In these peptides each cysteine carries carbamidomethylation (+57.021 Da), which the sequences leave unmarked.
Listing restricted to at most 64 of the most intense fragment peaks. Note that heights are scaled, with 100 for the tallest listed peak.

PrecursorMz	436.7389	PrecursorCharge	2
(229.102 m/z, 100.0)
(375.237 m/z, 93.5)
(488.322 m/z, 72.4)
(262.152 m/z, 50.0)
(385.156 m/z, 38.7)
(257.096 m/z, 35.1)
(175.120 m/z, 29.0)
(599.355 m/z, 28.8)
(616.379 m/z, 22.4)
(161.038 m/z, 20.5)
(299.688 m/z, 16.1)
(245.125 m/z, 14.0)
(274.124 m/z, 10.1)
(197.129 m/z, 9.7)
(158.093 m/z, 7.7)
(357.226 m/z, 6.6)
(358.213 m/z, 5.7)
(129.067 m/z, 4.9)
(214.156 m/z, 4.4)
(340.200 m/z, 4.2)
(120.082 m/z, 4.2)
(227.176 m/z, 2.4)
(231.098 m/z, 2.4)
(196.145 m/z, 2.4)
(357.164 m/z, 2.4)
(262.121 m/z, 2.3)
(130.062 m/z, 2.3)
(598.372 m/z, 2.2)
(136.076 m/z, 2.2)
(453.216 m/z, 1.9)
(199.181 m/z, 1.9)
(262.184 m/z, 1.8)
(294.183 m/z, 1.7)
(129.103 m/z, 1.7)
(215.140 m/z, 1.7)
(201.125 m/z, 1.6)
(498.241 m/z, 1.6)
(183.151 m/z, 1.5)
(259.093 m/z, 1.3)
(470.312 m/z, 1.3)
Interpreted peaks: none made
Potential peptides: unknown
Observed mass: 871.463 Da

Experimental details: Taxonomy: Arabidopsis thaliana. Conditions of this sample: strain: Col-0; genotype: wild type; material: seedlings (cotyledons); treatment: lincomycin; time: 6 days after sowing; extract: soluble protein fraction. The enzyme used for digestion was trypsin. Spectra from Q Exactive.